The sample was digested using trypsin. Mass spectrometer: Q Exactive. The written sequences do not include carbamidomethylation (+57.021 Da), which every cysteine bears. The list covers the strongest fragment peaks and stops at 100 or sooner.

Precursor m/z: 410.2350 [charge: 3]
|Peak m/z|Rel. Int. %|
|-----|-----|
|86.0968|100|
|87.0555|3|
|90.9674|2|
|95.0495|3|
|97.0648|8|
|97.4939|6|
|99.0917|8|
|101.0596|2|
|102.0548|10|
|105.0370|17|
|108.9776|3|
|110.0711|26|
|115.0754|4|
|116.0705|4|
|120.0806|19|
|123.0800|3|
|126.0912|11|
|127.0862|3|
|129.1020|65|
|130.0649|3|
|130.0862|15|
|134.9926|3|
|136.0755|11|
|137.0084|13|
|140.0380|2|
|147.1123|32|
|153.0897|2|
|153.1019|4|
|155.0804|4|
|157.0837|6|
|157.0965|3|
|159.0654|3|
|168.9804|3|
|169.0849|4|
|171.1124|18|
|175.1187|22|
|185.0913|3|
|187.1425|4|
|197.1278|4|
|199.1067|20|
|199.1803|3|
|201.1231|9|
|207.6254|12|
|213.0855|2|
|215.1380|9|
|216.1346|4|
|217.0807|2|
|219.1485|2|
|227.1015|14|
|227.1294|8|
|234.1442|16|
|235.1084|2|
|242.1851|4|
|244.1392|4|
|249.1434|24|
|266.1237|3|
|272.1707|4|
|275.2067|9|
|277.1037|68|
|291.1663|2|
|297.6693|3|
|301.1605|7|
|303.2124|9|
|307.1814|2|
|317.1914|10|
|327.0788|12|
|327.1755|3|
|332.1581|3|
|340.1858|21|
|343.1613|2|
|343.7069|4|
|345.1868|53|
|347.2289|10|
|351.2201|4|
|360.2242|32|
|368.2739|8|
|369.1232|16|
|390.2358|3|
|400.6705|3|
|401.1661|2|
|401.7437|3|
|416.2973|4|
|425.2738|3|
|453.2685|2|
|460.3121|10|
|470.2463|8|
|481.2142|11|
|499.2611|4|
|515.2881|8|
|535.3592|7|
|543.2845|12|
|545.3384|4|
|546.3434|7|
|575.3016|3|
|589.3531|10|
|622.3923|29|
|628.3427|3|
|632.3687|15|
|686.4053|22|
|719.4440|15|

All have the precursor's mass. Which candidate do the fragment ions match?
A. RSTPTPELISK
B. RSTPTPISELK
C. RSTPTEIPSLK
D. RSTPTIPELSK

A.

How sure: 99%
Peak identities:
86.0968  L/I immonium
102.0548  E immonium
129.1020  y1-H2O
130.0862  y1-NH3
147.1123  y1
216.1346  y2-H2O
234.1442  y2
244.1392  b2
317.1914  a3
327.1755  b3-H2O
340.1858  internal PEL
343.7069  y6^2
345.1868  b3
347.2289  y3
453.2685  internal PELI
460.3121  y4
515.2881  a5
543.2845  b5
589.3531  y5
686.4053  y6